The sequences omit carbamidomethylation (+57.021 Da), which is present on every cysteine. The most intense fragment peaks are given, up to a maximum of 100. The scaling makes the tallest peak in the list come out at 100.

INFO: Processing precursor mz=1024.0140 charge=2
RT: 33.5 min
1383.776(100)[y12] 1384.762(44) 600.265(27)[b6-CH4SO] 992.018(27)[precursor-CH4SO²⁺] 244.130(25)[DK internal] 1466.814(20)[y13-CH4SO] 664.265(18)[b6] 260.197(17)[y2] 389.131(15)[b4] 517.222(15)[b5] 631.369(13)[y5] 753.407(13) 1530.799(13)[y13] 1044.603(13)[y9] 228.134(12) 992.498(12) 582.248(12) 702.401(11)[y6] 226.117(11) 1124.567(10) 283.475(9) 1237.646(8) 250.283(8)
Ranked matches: {"DSADKM(ox)PLETQLAIEEIK": "toss-up", "DSADKM(ox)PLETQLALEEIK": "long shot"}
Leucine and isoleucine cannot be told apart here.
Neutral mass: 2046.013 Da

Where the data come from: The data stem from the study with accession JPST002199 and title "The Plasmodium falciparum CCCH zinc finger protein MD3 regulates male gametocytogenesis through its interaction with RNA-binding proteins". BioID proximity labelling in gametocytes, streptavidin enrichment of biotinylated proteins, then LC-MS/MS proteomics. Sample details: organism: Plasmodium falciparum. Peptides were produced with trypsin as the protease. Fragmentation was done with HCD.